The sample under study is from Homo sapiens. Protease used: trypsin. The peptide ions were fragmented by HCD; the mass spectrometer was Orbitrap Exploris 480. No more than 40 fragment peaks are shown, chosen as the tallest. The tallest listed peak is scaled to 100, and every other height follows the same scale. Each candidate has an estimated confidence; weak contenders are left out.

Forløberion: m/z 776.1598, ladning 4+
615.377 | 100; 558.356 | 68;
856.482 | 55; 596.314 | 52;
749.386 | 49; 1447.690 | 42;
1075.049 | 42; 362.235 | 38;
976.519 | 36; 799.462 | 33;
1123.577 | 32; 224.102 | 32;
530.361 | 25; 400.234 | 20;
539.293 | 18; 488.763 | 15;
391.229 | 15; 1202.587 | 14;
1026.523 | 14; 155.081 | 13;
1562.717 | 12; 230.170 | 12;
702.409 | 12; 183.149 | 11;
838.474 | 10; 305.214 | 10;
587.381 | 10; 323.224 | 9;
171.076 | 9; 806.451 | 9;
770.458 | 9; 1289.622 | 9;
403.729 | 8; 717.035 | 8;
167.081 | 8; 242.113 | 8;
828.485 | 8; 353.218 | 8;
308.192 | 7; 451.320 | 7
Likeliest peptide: no peptide assigned